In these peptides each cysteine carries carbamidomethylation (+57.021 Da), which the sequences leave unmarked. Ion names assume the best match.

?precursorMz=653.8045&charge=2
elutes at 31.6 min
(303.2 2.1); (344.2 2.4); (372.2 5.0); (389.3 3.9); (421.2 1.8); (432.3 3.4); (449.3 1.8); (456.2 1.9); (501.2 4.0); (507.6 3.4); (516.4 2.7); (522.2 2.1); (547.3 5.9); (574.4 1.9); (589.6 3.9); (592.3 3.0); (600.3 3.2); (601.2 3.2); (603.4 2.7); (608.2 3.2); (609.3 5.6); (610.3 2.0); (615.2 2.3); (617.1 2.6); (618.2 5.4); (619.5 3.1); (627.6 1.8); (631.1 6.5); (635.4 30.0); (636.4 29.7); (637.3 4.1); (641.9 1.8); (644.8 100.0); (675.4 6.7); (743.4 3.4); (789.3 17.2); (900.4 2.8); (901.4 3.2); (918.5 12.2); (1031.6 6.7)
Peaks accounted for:
y_2	303.2
y_3	432.3
y_4	547.3
y_5	675.4
y_6	789.3
y_7	918.5
y_8	1031.6
y_8^2	516.4
b_3	389.3
y_7-H2O	900.4
y_7-NH3	901.4
b_3-NH3	372.2
b_6-NH3	743.4
precursor-H2O^2	644.8
Suggested sequence: QFIENQDEQR
Posterior probability: 99%
Other possibilities: none close
Mods: none
Theoretical neutral mass: 1305.5949 Da
Mass error: -0.4 ppm
Backbone bonds with an ion: 7 of 9
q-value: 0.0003
Protein match: Dynamin-like protein A (dynA, P54159)
Position in protein: 19-28
Species: Bacillus subtilis
Neutral mass: 1305.594 Da
Order not fixed by the main ion series: Q1-F2, Q9-R10

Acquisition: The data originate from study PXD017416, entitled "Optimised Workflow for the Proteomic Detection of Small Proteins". The biological material was derived from Bacillus subtilis subsp. subtilis str. 168. Conditions of this sample: strain: 168 trp+; material: cells; extract: trypsin digest; method: LTQ Orbitrap Elite, CID. Peptides were generated by digestion with trypsin. Peptide fragmentation: CID. Fragment tolerance: 0.5 m/z.